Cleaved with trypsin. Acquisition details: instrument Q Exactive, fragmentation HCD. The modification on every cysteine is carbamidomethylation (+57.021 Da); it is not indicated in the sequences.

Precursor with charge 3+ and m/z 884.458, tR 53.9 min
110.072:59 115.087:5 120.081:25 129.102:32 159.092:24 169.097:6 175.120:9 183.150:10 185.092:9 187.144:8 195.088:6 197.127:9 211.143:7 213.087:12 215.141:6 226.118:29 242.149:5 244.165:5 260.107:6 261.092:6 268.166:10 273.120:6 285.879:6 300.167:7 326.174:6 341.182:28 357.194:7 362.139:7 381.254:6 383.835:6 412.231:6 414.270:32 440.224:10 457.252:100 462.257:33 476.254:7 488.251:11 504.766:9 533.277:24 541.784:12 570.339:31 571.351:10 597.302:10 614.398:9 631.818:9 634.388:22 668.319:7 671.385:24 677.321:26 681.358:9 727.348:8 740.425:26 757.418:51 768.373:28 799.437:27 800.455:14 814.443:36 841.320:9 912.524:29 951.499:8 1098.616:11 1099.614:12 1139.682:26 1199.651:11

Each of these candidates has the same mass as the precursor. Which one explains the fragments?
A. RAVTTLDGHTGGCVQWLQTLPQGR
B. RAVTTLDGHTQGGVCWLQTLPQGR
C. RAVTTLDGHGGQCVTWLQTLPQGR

C, namely RAVTTLDGHGGQCVTWLQTLPQGR.

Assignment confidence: 99%
Peaks accounted for:
175.120	y1
457.252	y4
570.339	y5
671.385	y6
799.437	y7
912.524	y8
1098.616	y9
1199.651	y10
757.418	b7
814.443	b8
951.499	b9
476.254	b9++
504.766	b10++
533.277	b11++
597.302	b12++
677.321	b13++
440.224	y4-NH3
668.319	b13-H2O++
768.373	b15-H2O++
183.150	internal-LP-CO
187.144	internal-TL-CO
195.088	internal-GH
197.127	internal-TL-H2O
211.143	internal-LP
215.141	internal-TL
226.118	internal-PQ
242.149	internal-LQ
260.107	internal-CV
110.072	immonium H
159.092	immonium W
1099.614	y9 M+1